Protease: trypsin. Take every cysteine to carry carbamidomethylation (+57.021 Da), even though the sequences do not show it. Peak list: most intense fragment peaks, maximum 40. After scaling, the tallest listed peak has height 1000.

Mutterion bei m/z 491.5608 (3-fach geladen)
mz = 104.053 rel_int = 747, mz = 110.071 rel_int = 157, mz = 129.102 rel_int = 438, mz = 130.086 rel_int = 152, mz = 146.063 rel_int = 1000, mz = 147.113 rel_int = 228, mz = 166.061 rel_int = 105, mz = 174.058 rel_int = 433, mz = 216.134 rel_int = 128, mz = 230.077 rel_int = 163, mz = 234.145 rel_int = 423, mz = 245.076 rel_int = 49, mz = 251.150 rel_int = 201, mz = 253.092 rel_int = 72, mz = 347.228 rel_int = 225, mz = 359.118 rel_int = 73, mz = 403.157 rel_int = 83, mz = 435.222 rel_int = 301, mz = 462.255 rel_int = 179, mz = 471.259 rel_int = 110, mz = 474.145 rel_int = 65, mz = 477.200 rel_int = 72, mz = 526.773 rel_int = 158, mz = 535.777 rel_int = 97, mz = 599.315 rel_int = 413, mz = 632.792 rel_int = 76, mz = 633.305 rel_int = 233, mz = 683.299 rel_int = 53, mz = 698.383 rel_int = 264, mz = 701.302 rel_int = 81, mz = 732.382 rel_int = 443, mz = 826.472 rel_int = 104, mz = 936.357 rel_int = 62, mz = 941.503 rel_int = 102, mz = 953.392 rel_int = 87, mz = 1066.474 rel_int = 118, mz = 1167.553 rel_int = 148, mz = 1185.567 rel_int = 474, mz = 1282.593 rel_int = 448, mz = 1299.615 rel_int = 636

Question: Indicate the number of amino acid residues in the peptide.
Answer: 12 amino acid residues.

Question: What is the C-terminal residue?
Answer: K, lysine.

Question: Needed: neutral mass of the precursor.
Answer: Result 1471.661 Da; calc: (m/z − 1.00728) × 3.

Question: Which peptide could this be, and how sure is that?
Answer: [Acetyl]-MNDEDKVHDISK, 0.99

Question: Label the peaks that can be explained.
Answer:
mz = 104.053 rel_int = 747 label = immonium M, mz = 110.071 rel_int = 157 label = immonium H, mz = 129.102 rel_int = 438 label = y1-H2O, mz = 130.086 rel_int = 152 label = y1-NH3, mz = 146.063 rel_int = 1000 label = a1, mz = 147.113 rel_int = 228 label = y1, mz = 166.061 rel_int = 105 label = unassigned, mz = 174.058 rel_int = 433 label = b1, mz = 216.134 rel_int = 128 label = y2-H2O, mz = 230.077 rel_int = 163 label = internal ND, mz = 234.145 rel_int = 423 label = y2, mz = 245.076 rel_int = 49 label = internal DE, mz = 251.150 rel_int = 201 label = unassigned, mz = 253.092 rel_int = 72 label = internal HD, mz = 347.228 rel_int = 225 label = y3, mz = 359.118 rel_int = 73 label = internal NDE, mz = 403.157 rel_int = 83 label = unassigned, mz = 435.222 rel_int = 301 label = unassigned, mz = 462.255 rel_int = 179 label = y4, mz = 471.259 rel_int = 110 label = y8++, mz = 474.145 rel_int = 65 label = internal NDED, mz = 477.200 rel_int = 72 label = unassigned, mz = 526.773 rel_int = 158 label = y9-H2O++, mz = 535.777 rel_int = 97 label = y9++, mz = 599.315 rel_int = 413 label = y5, mz = 632.792 rel_int = 76 label = unassigned, mz = 633.305 rel_int = 233 label = unassigned, mz = 683.299 rel_int = 53 label = unassigned, mz = 698.383 rel_int = 264 label = y6, mz = 701.302 rel_int = 81 label = unassigned, mz = 732.382 rel_int = 443 label = unassigned, mz = 826.472 rel_int = 104 label = y7, mz = 936.357 rel_int = 62 label = unassigned, mz = 941.503 rel_int = 102 label = y8, mz = 953.392 rel_int = 87 label = unassigned, mz = 1066.474 rel_int = 118 label = unassigned, mz = 1167.553 rel_int = 148 label = y10-H2O, mz = 1185.567 rel_int = 474 label = y10, mz = 1282.593 rel_int = 448 label = y11-NH3, mz = 1299.615 rel_int = 636 label = y11